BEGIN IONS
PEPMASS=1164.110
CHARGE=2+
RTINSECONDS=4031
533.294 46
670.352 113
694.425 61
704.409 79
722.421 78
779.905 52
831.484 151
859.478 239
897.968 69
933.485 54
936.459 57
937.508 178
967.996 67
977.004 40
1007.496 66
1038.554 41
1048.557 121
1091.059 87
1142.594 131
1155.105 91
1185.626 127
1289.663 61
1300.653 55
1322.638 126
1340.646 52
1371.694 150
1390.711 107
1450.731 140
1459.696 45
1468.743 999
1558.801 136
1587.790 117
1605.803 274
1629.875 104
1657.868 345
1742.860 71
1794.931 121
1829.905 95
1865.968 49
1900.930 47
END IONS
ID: LVTLASHHPADFTPAVHASLDK, probability 99%
PTMs: none; Molecular formula: C105H163N29O31; Calculated mass: 2326.2070 Da; Matched intensity: 91%; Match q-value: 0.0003; Precursor neutral mass: 2326.205 Da; Cleavage: one end was not made by the enzyme
Labelled peaks: y14 (1468.743); b16 (1657.868); y15 (1605.803); b8 (859.478); y9 (937.508); a8 (831.484); y13 (1371.694); y14-H2O (1450.731); b15 (1558.801); b11 (1142.594); y11 (1185.626); b17 (1794.931); y15-H2O (1587.790); y6 (670.352); b13 (1390.711); a16 (1629.875); y17 (1829.905); p-H2O 2+ (1155.105); b21 2+ (1091.059); b7-H2O (704.409); b7 (722.421); y16 (1742.860); b17 2+ (897.968); b19-H2O 2+ (967.996); a7 (694.425); b12 (1289.663); y12 (1300.653); b18 2+ (933.485); b15 2+ (779.905); b18 (1865.968); y18 (1900.930); y5 (533.294); y10 (1038.554); b19 2+ (977.004)

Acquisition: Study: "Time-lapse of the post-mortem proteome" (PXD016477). Source organism: Mus musculus. Conditions of this sample: strain: CBB6F1; material: mandible (dentary); genotype: wild type; treatment: post-mortem at 21 °C; time: 24 h post-mortem. The sample was digested using trypsin. Spectra were acquired on Q Exactive.